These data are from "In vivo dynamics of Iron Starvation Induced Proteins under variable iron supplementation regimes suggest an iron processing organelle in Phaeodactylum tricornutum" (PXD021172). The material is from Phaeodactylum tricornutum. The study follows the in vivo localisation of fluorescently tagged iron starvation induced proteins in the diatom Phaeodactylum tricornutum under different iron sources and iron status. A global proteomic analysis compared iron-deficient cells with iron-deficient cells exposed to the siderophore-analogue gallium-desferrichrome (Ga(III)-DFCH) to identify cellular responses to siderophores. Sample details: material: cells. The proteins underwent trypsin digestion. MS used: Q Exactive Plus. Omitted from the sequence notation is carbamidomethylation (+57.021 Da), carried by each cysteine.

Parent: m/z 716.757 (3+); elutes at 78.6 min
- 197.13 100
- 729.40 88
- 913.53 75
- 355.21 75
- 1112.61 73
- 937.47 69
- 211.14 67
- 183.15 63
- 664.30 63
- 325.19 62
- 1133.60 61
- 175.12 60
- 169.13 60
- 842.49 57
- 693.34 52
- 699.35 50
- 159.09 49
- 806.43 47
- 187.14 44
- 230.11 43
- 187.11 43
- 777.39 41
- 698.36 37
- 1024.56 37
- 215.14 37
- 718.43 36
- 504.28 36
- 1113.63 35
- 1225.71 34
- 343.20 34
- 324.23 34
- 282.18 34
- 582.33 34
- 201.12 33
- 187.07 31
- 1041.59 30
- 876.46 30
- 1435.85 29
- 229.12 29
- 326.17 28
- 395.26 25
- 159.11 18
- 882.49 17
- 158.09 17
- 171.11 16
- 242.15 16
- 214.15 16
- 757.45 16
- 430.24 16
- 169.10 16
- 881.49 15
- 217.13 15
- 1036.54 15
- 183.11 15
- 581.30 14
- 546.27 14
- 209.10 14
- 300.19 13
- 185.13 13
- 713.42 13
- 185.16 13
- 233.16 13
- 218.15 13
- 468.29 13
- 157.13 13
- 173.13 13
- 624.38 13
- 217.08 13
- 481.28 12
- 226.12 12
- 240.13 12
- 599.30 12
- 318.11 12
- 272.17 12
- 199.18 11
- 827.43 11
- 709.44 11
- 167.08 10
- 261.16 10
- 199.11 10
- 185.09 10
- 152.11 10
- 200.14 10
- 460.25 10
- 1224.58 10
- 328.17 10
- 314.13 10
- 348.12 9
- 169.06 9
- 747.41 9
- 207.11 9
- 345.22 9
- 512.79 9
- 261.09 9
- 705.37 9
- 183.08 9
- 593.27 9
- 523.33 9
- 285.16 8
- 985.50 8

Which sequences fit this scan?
{"LTQLSVAPLLAQAIFNIHAK": 0.99}

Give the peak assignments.
187.14 a_2+, 197.13 b_2-H2O+, 200.14 y_2-H2O+, 201.12 y_2-NH3+, 215.14 b_2+, 218.15 y_2+, 282.18 int(APL), 300.19 int(LSV), 324.23 int(PLL), 325.19 b_3-H2O+, 326.17 b_3-NH3+, 343.20 b_3+, 355.21 y_3+, 395.26 int(APLL), 460.25 int(QAIF), 468.29 y_4+, 512.79 y_9-NH3++, 523.33 int(PLLAQ), 582.33 y_5+, 713.42 b_7+, 718.43 y_13++, 729.40 y_6+, 842.49 y_7+, 913.53 y_8+, 1024.56 y_9-NH3+, 1041.59 y_9+, 1112.61 y_10+, 1225.71 y_11+, 1435.85 y_13+
Probable co-eluting peptide: EGLPVMIFANWR (2+, m/z 716.87): 175.12 y_1+, 187.07 b_2+, 693.34 y_5+, 806.43 y_6+, 937.47 y_7+, 1036.54 y_8+, 1133.60 y_9+